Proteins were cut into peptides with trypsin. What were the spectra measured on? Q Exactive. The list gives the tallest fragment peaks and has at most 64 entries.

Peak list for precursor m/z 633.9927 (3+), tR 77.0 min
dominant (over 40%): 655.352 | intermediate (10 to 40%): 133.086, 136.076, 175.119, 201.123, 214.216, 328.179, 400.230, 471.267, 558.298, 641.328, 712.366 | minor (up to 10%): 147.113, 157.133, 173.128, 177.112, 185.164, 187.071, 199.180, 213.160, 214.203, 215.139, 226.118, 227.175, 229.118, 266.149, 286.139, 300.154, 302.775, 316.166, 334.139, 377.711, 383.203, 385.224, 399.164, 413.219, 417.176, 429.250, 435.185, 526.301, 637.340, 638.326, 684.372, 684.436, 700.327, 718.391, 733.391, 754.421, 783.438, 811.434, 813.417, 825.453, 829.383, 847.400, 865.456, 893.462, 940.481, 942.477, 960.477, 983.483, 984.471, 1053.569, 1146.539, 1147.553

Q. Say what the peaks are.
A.
ion	m/z
y1+	175.119
b2+	187.071
LD-CO internal	201.123
PAG internal	226.118
LD internal	229.118
PPA internal	266.149
DAV internal	286.139
LDA internal	300.154
PAF internal	316.166
y7++	328.179
b3+	334.139
y8++	377.711
y4-NH3+	383.203
y4+	400.230
PPAF internal	413.219
b4-H2O+	417.176
PAFL internal	429.250
b4+	435.185
y5+	471.267
PPAFL internal	526.301
y6+	558.298
y7-H2O+	637.340
y7-NH3+	638.326
PPAFLD internal	641.328
y7+	655.352
b7+	700.327
y15++	733.391
y8+	754.421
y9+	825.453
b8-H2O+	829.383
b8+	847.400
y10+	940.481
b9-H2O+	942.477
b9+	960.477
y11+	1053.569
b11+	1146.539
b11+ 13C	1147.553

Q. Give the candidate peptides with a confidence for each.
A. EGFTPPAFLDAVPSAPAGR 0.99

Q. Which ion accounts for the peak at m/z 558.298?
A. The annotation at m/z 558.298 is y6+, which stands for the last 6 residues (SAPAGR), charge 1+.

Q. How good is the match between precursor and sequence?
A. Using the theoretical m/z of 633.9915, one obtains an error of +1.9 ppm.

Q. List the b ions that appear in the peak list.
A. b2, b3, b4, b7, b8, b9 and b11.

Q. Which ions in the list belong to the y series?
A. y1, y4, y5, y6, y7, y8, y9, y10, y11 and y15.